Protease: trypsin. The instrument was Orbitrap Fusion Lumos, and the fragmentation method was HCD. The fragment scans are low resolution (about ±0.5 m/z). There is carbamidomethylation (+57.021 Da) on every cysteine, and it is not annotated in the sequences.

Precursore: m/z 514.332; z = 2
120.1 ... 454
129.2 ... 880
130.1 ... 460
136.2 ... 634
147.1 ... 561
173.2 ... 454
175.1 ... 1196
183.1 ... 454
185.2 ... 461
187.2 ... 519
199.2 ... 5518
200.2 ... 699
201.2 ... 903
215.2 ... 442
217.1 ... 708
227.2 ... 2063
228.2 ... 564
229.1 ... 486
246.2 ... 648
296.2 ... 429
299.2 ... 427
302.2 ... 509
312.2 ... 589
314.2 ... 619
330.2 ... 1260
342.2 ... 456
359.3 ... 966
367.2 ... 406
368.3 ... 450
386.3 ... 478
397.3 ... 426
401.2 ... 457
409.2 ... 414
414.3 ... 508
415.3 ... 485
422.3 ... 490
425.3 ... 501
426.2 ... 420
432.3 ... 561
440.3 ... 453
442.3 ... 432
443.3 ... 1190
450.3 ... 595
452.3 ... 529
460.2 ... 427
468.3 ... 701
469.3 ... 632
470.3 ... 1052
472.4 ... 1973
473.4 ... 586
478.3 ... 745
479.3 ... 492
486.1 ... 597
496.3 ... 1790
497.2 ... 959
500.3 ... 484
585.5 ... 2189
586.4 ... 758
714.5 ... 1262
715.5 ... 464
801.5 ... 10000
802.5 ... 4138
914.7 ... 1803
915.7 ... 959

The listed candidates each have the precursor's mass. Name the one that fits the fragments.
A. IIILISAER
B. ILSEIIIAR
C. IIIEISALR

Option B. The matched b and y ions number 5 for A, 12 for B and 7 for C.

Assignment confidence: 99%
Fragment annotation:
175.1,y1
199.2,a2
227.2,b2
246.2,y2
296.2,b3-H2O
314.2,b3
342.2,y3-NH3
359.3,y3
425.3,b4-H2O
443.3,b4
472.4,y4
473.4,y4 M+1
585.5,y5
586.4,y5 M+1
714.5,y6
715.5,y6 M+1
801.5,y7
802.5,y7 M+1
914.7,y8
915.7,y8 M+1